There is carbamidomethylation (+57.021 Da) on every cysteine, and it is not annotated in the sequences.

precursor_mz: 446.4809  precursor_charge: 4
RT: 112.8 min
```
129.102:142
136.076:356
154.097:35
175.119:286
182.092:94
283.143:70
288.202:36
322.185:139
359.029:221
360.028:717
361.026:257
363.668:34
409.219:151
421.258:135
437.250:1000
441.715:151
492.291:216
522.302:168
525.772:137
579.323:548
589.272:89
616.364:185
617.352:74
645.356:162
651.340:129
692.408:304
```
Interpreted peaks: y1 (175.119), y2 (322.185), y3 (409.219), y4 (522.302), y5 (651.340), b5 (589.272), b6^2 (363.668), b8^2 (441.715), imm Y (136.076)
Suggested sequence: RYPN[Deamidated]GHVGLHELSFR
Reliability: very likely, 95%
Also possible: none close
Formula: C80H119N25O22
Mass error: -0.9 ppm
Bond coverage: 8 of 14
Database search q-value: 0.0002
Protein: Cell division ATP-binding protein FtsE (ftsE, Q88CS0)
Location: 12-26
Taxon: Pseudomonas putida

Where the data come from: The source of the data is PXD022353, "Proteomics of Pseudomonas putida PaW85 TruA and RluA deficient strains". Sample from Pseudomonas putida KT2440. Experimental condition: strain: PaW85 (KT2440 isogenic); material: whole cells; genotype: truA deletion; medium: M9 glucose + casamino acids; time: mid-log phase. The digestion used trypsin. Acquisition instrument: LTQ Orbitrap XL.